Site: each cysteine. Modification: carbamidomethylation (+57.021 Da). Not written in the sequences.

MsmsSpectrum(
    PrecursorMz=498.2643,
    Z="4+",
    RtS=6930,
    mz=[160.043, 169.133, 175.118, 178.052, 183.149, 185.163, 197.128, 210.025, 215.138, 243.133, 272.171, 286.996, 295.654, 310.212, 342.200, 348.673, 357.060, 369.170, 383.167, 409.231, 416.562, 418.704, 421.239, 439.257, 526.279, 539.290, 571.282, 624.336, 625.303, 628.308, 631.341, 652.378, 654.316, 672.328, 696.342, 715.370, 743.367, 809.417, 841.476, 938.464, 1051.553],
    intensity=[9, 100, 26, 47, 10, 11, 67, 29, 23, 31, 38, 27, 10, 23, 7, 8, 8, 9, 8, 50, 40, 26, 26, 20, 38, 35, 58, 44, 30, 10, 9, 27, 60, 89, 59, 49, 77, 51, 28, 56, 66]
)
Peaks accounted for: 169.13 (int. PV-CO), 175.12 (y1), 197.13 (int. PV), 215.14 (int. LE-CO), 243.13 (int. LE), 272.17 (y2), 310.21 (int. PVL), 342.20 (int. VLE), 348.67 (y6^2), 409.23 (y3), 416.56 (y11^3), 439.26 (int. PVLE), 526.28 (y9^2), 571.28 (b5), 624.34 (y11^2), 625.30 (y5), 654.32 (b6-H2O), 672.33 (b6), 696.34 (y6), 715.37 (a7), 743.37 (b7), 809.42 (y7), 938.46 (y8), 1051.55 (y9)
Suggested sequence: ERLGDTAPVLELATDHPR, near certain, 99%
Modifications: none
Mass error: +0.1 ppm
Backbone bonds with an ion: 11 of 17
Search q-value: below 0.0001
Protein match: PvdL (pvdL, Q9I157)
Position in protein: 870-887
Taxon: Pseudomonas aeruginosa
Order not shown by the fragments: E1-D5, P8-V9, T14-D15

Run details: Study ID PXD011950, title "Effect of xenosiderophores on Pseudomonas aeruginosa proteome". This one is from Pseudomonas aeruginosa PAO1. Conditions of this sample: strain: PAO1; material: cell lysate; medium: iron-starvation medium. Protease used: trypsin. The spectra were recorded on Q Exactive.